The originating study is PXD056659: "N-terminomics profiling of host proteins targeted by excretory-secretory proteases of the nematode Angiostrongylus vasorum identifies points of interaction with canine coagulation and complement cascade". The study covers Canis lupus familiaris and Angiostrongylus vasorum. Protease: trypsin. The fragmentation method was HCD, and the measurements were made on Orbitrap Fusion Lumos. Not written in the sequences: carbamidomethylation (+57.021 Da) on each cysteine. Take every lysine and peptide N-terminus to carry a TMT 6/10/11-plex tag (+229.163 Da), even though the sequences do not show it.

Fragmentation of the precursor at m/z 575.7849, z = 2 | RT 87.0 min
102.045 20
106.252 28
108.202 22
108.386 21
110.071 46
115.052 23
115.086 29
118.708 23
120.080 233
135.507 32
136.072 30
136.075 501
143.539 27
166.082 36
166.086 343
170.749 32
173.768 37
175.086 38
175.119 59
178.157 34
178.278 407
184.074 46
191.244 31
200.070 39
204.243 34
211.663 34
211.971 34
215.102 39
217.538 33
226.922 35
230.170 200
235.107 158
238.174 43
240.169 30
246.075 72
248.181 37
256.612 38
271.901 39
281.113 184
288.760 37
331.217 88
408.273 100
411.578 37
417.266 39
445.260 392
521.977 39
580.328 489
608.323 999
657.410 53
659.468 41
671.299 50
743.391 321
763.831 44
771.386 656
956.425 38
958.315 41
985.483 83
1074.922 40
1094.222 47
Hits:
* TNYYVDF [fairly confident, 95%]
Mods: only the fixed ones; Theoretical neutral mass: 1149.5545 Da; Precursor mass error: +0.6 ppm; Order not shown by the fragments: none
Peak assignments: imm(F) = 120.080 | imm(Y) = 136.075 | y1 = 166.086 | internal VD = 215.102 | cleaved tag = 230.170 | y2 = 281.113 | b1 = 331.217 | a2 = 417.266 | b2 = 445.260 | a3 = 580.328 | b3 = 608.323 | a4 = 743.391 | b4 = 771.386 | b6 = 985.483